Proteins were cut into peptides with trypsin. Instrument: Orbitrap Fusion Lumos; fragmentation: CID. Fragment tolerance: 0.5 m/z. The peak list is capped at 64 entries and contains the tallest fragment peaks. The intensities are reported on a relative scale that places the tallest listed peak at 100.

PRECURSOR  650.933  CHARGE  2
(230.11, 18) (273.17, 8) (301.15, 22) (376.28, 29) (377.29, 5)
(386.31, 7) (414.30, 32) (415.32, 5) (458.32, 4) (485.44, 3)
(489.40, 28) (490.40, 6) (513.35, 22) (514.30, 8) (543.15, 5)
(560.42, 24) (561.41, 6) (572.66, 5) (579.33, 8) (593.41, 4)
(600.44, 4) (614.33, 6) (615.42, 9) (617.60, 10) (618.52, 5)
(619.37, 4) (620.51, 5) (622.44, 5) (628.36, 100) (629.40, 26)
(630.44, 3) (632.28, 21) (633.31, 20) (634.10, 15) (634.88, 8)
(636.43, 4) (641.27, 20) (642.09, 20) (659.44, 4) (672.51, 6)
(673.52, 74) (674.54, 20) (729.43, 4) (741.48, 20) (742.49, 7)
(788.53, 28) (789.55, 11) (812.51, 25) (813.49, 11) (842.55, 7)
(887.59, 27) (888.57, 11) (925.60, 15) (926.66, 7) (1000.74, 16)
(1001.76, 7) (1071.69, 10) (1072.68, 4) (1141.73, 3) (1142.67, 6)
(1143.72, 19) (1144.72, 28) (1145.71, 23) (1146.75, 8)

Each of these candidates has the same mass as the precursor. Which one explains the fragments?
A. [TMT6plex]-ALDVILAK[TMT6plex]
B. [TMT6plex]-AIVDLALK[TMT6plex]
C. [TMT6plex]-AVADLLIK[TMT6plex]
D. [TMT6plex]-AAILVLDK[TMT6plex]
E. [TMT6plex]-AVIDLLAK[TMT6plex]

B
Matched b and y ions: 11 for A, 14 for B, 7 for C, 5 for D and 10 for E.

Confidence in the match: very high, 99%
Ion assignments: y1 = 376.28, y2 = 489.40, y3 = 560.42, y4 = 673.52, y5 = 788.53, y6 = 887.59, y7 = 1000.74, b1 = 301.15, b2 = 414.30, b3 = 513.35, b4 = 628.36, b5 = 741.48, b6 = 812.51, b7 = 925.60, a1 = 273.17, a2 = 386.31, a3 = 485.44, a4 = 600.44, y1 M+1 = 377.29, b2 M+1 = 415.32, y2 M+1 = 490.40, b3 M+1 = 514.30, y3 M+1 = 561.41, b4 M+1 = 629.40, y4 M+1 = 674.54, b5 M+1 = 742.49, y5 M+1 = 789.55, b6 M+1 = 813.49, y6 M+1 = 888.57, b7 M+1 = 926.66, y7 M+1 = 1001.76